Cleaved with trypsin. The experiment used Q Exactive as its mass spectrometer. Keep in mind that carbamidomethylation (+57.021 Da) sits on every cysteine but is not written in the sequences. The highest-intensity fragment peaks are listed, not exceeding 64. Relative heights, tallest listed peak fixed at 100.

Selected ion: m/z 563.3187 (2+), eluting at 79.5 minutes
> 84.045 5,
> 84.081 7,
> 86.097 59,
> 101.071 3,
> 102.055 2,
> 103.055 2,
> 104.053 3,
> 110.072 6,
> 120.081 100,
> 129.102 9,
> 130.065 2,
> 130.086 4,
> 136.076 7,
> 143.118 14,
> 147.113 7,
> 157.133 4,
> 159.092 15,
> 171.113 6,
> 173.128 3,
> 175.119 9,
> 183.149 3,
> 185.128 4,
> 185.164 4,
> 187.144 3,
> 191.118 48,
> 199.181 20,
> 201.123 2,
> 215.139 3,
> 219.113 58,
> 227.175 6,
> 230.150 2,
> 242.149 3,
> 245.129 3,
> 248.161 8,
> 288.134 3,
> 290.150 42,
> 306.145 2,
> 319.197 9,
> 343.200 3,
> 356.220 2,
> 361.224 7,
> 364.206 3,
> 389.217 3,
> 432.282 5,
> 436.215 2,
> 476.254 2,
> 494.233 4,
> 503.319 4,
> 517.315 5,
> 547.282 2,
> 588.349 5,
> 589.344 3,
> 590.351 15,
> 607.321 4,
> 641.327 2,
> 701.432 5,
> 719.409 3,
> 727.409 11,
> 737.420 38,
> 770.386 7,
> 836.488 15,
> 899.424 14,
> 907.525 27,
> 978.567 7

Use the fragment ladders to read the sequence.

In neutral form, the 2+ precursor at m/z 563.3187 has a mass of 1124.623 Da.

y series from the C-terminal end, starting value H2O + H+ (19.018):
y1 147.113: +128.095 = K
y2 248.161: +101.048 = T
y3 319.197: +71.036 = A
y4 432.282: +113.085 = L/I
y5 503.319: +71.037 = A
y6 590.351: +87.032 = S
y7 737.420: +147.069 = F
y8 836.488: +99.068 = V
y9 907.525: +71.037 = A
y10 978.567: +71.042 = A
End of the y ladder to MH+: 147.06 = F

b ions read from the N-terminal end; the starting point is a proton (1.007):
b2 219.113: +218.106 = a gap that could be A + F
b3 290.150: +71.037 = A
b4 389.217: +99.067 = V

The matched peptide reads FAAVFSALATK and has a calculated mass of 1124.623 Da. Telling L from I takes more than these masses.

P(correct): 0.99
Peak identities:
147.113: y1
248.161: y2
319.197: y3
432.282: y4
503.319: y5
590.351: y6
737.420: y7
836.488: y8
907.525: y9
978.567: y10
219.113: b2
290.150: b3
389.217: b4
129.102: y1-H2O
130.086: y1-NH3
230.150: y2-H2O
719.409: y7-H2O
191.118: a2
361.224: a4
143.118: int(AV-CO)
157.133: int(AL-CO)
171.113: int(AV)
185.128: int(AL)
242.149: int(AAV)
288.134: int(FSA-H2O)
306.145: int(FSA)
343.200: int(SALA)
84.081: imm(K-NH3)
86.097: imm(L/I)
120.081: imm(F)